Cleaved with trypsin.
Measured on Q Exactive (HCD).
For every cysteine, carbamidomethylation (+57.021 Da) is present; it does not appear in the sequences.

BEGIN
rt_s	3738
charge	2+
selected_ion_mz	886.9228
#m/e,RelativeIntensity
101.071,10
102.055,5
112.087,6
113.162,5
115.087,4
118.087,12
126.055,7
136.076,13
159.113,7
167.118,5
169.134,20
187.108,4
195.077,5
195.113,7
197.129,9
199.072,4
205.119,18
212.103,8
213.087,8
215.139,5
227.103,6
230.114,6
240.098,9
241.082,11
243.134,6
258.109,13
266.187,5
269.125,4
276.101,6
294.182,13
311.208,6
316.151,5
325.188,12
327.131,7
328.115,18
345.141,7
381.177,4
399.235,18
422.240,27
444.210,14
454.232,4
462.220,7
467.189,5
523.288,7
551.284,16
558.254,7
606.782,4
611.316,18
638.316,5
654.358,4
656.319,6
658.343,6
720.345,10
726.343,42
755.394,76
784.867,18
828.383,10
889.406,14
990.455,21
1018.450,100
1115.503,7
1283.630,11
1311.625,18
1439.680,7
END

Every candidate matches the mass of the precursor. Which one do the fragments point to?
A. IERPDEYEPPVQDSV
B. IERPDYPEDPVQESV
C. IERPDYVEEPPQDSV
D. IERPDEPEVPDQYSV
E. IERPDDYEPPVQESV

Result: E, IERPDDYEPPVQESV. Count of matched b and y ions: 7 for A, 16 for B, 7 for C, 7 for D and 20 for E.

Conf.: 0.99
Fragment annotation: Imm-Q = 101.07, Imm-E = 102.06, Imm-R-17 = 112.09, y1 = 118.09, Imm-Y = 136.08, PP-28 internal = 167.12, PV-28 internal = 169.13, y2-18 = 187.11, PP internal = 195.11, PV internal = 197.13, y2 = 205.12, PD internal = 213.09, a2 = 215.14, EP internal = 227.10, QE-28 internal = 230.11, QE-18 internal = 240.10, b2 = 243.13, QE internal = 258.11, PPV internal = 294.18, y3-18 = 316.15, PVQ internal = 325.19, QES-18 internal = 327.13, PDD internal = 328.12, QES internal = 345.14, b3 = 399.24, PPVQ internal = 422.24, y4-18 = 444.21, PVQE internal = 454.23, y4 = 462.22, PPVQE internal = 551.28, b9(2+) = 558.25, b10(2+) = 606.78, b5 = 611.32, PPVQES internal = 638.32, b11(2+) = 656.32, y6 = 658.34, b12(2+) = 720.35, b6 = 726.34, y7 = 755.39, b13(2+) = 784.87, b14(2+) = 828.38, b7 = 889.41, a8 = 990.46, b8 = 1018.45, b9 = 1115.50, a11 = 1283.63, b11 = 1311.63, b12 = 1439.68